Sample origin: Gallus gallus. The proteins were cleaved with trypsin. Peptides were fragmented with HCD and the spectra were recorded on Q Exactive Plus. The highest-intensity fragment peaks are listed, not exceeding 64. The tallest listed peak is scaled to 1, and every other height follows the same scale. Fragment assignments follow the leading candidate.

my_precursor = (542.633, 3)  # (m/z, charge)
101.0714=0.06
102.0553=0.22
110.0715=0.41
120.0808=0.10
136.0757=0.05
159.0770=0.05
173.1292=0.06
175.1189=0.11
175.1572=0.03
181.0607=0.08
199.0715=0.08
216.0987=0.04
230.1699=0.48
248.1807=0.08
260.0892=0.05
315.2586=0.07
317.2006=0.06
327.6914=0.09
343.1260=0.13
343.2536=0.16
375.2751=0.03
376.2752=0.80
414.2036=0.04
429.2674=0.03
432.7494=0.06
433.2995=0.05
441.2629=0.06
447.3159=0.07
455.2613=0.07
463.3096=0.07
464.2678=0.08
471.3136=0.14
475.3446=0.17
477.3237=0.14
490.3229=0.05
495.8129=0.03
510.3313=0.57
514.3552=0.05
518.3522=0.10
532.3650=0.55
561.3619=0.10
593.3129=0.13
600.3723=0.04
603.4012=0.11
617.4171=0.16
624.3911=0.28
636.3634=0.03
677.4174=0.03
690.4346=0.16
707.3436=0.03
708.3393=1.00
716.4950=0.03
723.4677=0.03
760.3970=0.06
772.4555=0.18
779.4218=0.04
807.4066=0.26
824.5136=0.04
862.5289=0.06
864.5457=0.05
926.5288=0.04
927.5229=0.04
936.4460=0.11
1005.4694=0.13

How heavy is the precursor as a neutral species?
It comes to 1624.877 Da, via (m/z − 1.00728) × 3.

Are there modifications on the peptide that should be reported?
Yes. The peptide carries the following: a TMT 6/10/11-plex tag on the N-terminus and a TMT 6/10/11-plex tag on K11.

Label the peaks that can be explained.
102.06  imm. E
120.08  imm. F
159.08  internal SA
216.10  internal SAG
230.17  tag ion
317.20  b1
376.28  y1
464.27  b2
475.34  y2
514.36  y3-H2O
532.37  y3
593.31  b3
603.40  y4
690.43  y5
708.34  b4
807.41  b5
936.45  b6
1005.47  b7-H2O

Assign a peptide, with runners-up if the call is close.
(tmt)-SFEDVESAGVK(tmt) (confident, 99%)

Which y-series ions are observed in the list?
y1, y2, y3, y4 and y5.